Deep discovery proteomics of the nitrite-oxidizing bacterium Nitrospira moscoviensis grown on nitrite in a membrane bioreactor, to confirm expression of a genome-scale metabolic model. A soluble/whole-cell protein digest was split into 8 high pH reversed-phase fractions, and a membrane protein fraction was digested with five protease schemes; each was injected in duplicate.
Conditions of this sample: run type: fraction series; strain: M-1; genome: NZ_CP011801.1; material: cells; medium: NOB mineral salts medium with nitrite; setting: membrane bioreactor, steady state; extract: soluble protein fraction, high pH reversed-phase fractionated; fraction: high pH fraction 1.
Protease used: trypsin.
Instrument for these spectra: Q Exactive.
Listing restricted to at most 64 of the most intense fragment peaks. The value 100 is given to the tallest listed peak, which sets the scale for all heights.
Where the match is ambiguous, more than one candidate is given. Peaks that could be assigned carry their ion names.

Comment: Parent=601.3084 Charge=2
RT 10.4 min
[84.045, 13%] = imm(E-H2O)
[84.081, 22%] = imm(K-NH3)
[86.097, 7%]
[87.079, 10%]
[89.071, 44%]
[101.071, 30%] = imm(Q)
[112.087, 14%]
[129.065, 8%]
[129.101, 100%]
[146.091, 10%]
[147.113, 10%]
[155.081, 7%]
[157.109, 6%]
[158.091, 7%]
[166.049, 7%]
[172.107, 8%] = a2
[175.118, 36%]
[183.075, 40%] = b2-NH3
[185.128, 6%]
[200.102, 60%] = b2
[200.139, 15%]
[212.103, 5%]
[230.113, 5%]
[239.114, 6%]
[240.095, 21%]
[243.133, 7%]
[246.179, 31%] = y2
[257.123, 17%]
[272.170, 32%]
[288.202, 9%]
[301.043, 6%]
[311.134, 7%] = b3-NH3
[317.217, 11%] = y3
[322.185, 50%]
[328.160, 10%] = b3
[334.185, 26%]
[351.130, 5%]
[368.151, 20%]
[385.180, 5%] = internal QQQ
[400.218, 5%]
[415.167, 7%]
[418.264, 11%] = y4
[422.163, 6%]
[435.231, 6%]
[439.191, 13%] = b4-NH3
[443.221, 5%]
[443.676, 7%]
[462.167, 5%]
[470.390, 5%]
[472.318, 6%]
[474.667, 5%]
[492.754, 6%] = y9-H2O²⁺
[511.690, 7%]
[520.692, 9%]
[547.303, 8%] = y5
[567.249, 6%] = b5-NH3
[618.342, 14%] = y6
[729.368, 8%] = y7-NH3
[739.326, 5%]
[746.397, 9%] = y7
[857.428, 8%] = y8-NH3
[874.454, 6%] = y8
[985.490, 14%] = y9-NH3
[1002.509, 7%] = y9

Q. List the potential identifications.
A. AQQQQAETAKV (very strong, 99%)

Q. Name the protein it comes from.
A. Peptide chain release factor 1 (prfA, A0A0K2G8F6), residues 349 to 359.

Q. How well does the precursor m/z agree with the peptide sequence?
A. Theory gives m/z 601.3122; the error is then -6.3 ppm.